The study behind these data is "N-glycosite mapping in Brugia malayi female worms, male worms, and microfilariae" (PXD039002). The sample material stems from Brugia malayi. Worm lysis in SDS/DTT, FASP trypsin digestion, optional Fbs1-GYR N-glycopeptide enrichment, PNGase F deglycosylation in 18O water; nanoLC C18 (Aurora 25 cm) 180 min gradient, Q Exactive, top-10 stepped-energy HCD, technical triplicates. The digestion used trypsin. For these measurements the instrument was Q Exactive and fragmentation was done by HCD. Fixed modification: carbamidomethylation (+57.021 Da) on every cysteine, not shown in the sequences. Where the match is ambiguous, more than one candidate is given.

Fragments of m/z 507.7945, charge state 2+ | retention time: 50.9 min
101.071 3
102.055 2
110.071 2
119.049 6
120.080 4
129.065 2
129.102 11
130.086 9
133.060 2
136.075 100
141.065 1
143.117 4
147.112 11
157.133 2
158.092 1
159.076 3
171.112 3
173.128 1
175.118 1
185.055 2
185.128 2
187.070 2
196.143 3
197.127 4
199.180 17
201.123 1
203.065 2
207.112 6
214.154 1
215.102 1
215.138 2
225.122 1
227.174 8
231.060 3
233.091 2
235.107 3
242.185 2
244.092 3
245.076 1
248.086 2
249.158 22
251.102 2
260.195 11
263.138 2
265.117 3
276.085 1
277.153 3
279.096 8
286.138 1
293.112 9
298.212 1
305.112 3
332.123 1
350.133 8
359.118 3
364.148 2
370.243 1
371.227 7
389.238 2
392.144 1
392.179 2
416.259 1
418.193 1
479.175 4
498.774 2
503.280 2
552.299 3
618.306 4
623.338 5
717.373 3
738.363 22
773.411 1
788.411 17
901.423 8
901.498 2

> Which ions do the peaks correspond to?
| m/z | ion |
|---|---|
| 101.071 | immonium Q |
| 129.102 | y1-H2O+ |
| 130.086 | y1-NH3+ |
| 147.112 | y1+ |
| 199.180 | a2+ |
| 227.174 | b2+ |
| 242.185 | y2-H2O+ |
| 260.195 | y2+ |
| 286.138 | internal-AVD |
| 298.212 | b3+ |
| 359.118 | internal-DDQ |
| 370.243 | y3-H2O+ |
| 371.227 | y3-NH3+ |
| 503.280 | y4+ |
| 618.306 | y5+ |
| 717.373 | y6+ |
| 738.363 | b7-NH3+ |
| 788.411 | y7+ |
| 901.498 | y8+ |

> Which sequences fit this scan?
ILAVDDQLK
Assignment confidence: confident
Probable second peptide in the scan: LYDAYELK (2+, m/z 507.76): b2+ 277.153, y3+ 389.238, b3+ 392.179, y4+ 552.299, y5+ 623.338, y7+ 901.423